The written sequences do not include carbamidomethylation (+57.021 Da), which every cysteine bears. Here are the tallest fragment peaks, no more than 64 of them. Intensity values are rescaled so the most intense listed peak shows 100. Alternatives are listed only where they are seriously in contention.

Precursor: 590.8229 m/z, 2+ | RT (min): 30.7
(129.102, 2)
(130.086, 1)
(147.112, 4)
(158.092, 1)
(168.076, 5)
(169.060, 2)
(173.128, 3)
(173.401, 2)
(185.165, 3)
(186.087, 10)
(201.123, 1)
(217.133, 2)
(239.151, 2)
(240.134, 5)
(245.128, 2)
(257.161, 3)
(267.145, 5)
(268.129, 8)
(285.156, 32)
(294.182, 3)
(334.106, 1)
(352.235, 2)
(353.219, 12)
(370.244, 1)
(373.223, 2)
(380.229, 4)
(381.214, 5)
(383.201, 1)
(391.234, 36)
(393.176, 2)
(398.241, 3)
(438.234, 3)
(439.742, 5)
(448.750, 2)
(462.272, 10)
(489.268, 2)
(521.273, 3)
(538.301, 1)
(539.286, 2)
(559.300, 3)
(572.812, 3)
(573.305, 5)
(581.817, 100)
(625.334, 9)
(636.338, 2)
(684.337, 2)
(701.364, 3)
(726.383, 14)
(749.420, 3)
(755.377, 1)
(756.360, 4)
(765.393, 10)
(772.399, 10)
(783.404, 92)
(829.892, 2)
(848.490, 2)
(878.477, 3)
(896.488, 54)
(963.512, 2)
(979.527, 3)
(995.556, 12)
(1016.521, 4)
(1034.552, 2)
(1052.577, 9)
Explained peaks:
- p-H2O^2, 581.817
- y7, 783.404
- y8, 896.488
- y3, 391.234
- b3, 285.156
- y6, 726.383
- y9, 995.556
- b2, 186.087
- b8-H2O, 772.399
- y4, 462.272
- y7-H2O, 765.393
- y5, 625.334
- y10, 1052.577
- b3-NH3, 268.129
- b2-H2O, 168.076
- b3-H2O, 267.145
- y8-H2O^2, 439.742
- b4-NH3, 381.214
- b4-H2O, 380.229
- y1, 147.112
- b10-H2O, 1016.521
- b7-H2O, 701.364
- y8-H2O, 878.477
- a3, 257.161
- y2, 294.182
- b4, 398.241
- b5-NH3, 438.234
- y3-H2O, 373.223
- y1-H2O, 129.102
- int. PF, 245.128
- int. PF-CO, 217.133
- b2-NH3, 169.060
- int. GTYA, 393.176
- y8^2, 448.750
- b6-NH3, 539.286
- y7-H2O^2, 383.201
- y1-NH3, 130.086
- a4, 370.244
- a2, 158.092
- b6-H2O, 538.301
First choice: QGVIGTYAPFK - near certain
Formula: C56H85N13O15
Error: +2.1 ppm
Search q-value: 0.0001
Protein match: 2-oxoisovalerate dehydrogenase subunit alpha (bkdA, A0A0D8FVA3)
Precursor neutral mass: 1179.631 Da
Probable second peptide in the scan: M[Oxidation]ADVLFGVEGK (2+, m/z 591.30): b3 334.106, y5 489.268, y6 636.338, y7 749.420, y8 848.490, y9 963.512, y10 1034.552

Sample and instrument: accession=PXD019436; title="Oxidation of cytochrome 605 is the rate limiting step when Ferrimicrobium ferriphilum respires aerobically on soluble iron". The material is from Ferrimicrobium acidiphilum DSM 19497. Sample details: run type: fraction series; strain: DSM 19497; material: cells; fraction: basic reverse phase fraction 11. Proteolysis: trypsin. MS instrument: Orbitrap Fusion | fragmentation: HCD.